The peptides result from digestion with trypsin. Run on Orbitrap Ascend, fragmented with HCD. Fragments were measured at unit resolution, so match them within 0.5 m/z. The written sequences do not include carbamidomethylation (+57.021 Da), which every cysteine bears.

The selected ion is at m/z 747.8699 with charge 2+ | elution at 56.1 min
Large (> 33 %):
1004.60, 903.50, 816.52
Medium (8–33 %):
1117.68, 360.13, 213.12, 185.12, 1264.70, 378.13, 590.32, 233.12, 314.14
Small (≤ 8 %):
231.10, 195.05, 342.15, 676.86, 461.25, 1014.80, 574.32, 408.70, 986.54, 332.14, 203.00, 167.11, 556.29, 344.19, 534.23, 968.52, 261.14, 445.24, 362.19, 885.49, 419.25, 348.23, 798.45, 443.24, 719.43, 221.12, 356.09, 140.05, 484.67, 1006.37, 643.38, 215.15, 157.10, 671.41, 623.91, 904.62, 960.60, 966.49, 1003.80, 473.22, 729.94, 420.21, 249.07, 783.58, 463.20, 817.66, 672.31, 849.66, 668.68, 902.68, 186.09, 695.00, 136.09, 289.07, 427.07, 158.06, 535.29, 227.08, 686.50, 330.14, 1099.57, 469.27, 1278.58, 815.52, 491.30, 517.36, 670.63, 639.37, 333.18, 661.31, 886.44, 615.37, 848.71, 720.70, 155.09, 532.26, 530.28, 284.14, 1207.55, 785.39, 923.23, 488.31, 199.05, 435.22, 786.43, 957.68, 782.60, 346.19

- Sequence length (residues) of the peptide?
  12 residues.

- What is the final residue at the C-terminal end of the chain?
  R = arginine.

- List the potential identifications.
  ETFLTSPEELYR[Label:13C(6)15N(4)]
Confidence: 0.99

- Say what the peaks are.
  185.12 = y1+ | 348.23 = y2+ | 461.25 = y3+ | 590.32 = y4+ | 719.43 = y5+ | 816.52 = y6+ | 408.70 = y6++ | 903.50 = y7+ | 1004.60 = y8+ | 1117.68 = y9+ | 1264.70 = y10+ | 231.10 = b2+ | 378.13 = b3+ | 167.11 = y1-H2O+ | 798.45 = y6-H2O+ | 885.49 = y7-H2O+ | 986.54 = y8-H2O+ | 1099.57 = y9-H2O+ | 213.12 = b2-H2O+ | 360.13 = b3-H2O+ | 473.22 = b4-H2O+ | 574.32 = b5-H2O+ | 463.20 = a4+ | 136.09 = immonium Y | 817.66 = y6+ isotope | 904.62 = y7+ isotope

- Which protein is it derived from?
  Activator of 90 kDa heat shock protein ATPase homolog 1 (AHSA1, O95433), residues 213 to 224.

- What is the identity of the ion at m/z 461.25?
  The ion y3+ gives the peak at m/z 461.25; it corresponds to the last 3 residues (LYR), charge 1+.

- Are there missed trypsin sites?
  No, none.

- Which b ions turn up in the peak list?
  b2 and b3.